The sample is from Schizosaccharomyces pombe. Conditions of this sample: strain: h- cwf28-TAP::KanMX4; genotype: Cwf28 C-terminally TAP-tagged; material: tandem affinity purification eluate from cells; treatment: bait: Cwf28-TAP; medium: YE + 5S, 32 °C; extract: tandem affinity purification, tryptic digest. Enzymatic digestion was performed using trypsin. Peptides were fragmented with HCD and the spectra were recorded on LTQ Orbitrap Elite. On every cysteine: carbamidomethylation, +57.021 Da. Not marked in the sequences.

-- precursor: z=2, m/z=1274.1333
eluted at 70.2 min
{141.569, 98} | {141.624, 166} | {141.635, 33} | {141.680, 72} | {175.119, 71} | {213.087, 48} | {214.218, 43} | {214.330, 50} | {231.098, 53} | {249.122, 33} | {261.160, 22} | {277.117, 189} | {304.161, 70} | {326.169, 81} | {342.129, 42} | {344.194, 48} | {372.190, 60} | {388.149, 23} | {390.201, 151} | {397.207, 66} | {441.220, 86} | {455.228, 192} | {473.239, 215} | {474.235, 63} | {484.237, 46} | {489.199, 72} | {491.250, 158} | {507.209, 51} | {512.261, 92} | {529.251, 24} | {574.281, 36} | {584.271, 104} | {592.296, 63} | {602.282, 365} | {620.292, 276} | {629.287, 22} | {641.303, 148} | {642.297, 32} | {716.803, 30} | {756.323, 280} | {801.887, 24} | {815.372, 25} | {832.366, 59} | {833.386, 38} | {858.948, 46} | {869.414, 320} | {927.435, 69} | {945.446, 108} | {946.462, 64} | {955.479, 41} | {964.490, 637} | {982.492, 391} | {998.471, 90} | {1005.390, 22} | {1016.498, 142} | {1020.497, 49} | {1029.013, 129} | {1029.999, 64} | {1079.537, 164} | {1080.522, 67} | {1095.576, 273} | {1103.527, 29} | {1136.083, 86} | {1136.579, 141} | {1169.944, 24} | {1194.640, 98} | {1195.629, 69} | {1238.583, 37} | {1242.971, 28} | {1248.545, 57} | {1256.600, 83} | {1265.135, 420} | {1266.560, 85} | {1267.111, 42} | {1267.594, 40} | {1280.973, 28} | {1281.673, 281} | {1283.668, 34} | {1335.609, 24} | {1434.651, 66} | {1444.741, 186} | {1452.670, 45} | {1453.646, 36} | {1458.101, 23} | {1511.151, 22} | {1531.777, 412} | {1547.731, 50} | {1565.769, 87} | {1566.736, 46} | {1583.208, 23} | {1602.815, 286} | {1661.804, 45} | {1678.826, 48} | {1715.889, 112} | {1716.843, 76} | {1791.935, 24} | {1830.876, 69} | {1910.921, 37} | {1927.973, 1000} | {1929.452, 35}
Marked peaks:
  175.119 y1+ +R
  304.161 y2+ +E
  441.220 y3+ +H
  512.261 y4+ +A
  641.303 y5+ +E
  756.323 y6+ +D
  869.414 y7+ +I
  982.492 y8+ +I
  1095.576 y9+ +I
  1194.640 y10+ +V
  1281.673 y11+ +S
  1444.741 y12+ +Y
  1531.777 y13+ +S
  1602.815 y14+ +A
  1715.889 y15+ +L
  1927.973 y17+ +PD
  964.490 y17++
  1029.013 y18++ +E
  1079.537 y19++ +T
  1136.083 y20++ +L
  277.117 b2+ +EF
  390.201 b3+ +L
  491.250 b4+ +T
  620.292 b5+ +E
  832.366 b7+ +PD
  945.446 b8+ +L
  1016.498 b9+ +A
  1103.527 b10+ +S
  1452.670 b13+ +YSV
  1565.769 b14+ +I
  1791.935 b16+ +II
  1910.921 y17-NH3+
  955.479 y17-H2O++
  1020.497 y18-NH3++
  372.190 b3-H2O+
  473.239 b4-H2O+
  602.282 b5-H2O+
  927.435 b8-H2O+
  998.471 b9-H2O+
  1335.609 b12-H2O+
  249.122 a2+
  592.296 a5+
  1265.135 precursor-H2O++
  213.087 int. PD
  231.098 int. TE
  261.160 int. FL
  326.169 int. PDL
  342.129 int. EPD
  397.207 int. PDLA
  484.237 int. PDLAS
  1136.579 y20++ M+1
Proposed peptide: EFLTEPDLASYSVIIIDEAHER, high
Elemental formula: C114H175N27O39
Calculated mass: 2546.2540 Da
Precursor mass error: -0.8 ppm
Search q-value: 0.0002
Taxon: Schizosaccharomyces pombe
Measured neutral mass: 2546.252 Da
Residues the ladder does not order: E1-F2, P6-D7